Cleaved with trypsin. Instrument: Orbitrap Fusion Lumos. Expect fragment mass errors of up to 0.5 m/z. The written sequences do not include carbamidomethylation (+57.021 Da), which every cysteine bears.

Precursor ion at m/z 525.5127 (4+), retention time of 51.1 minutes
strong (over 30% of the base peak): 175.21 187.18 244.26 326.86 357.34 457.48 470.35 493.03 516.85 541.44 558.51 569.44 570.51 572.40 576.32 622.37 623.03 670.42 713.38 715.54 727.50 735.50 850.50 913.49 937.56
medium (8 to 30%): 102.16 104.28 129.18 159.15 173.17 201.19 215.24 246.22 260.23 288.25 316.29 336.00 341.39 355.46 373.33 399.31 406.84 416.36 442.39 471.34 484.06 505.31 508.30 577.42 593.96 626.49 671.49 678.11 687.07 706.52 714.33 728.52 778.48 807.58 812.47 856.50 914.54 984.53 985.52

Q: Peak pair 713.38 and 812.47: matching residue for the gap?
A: The observed gap, 99.09, agrees with the residue mass of valine (V), 99.07.

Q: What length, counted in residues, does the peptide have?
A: 20 amino acid residues.

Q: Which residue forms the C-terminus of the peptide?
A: Arginine, written R.

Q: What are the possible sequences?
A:
  RIEAVTGEGAMATVHAQSDR (secure, 99%)

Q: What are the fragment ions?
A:
y1 175.21
y4 505.31
y5 576.32
y6 713.38
y6++ 357.34
y7 812.47
y7++ 406.84
y12++ 622.37
y13++ 687.07
y14++ 715.54
b3 399.31
b4 470.35
b5 569.44
b6 670.42
b6++ 336.00
b7 727.50
b8 856.50
b10++ 493.03
y14-H2O++ 706.52
a1 129.18
b9++ or y8++ 457.48
y10++ or b11++ 558.51
y11++ or b12++ 593.96
y8 or b9 913.49
y9 or b10 984.53
b4 M+1 471.34
b5 M+1 570.51
y5 M+1 577.42
b6 M+1 671.49
y6 M+1 714.33
b7 M+1 728.52

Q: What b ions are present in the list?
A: b3, b4, b5, b6, b7, b8 and b10.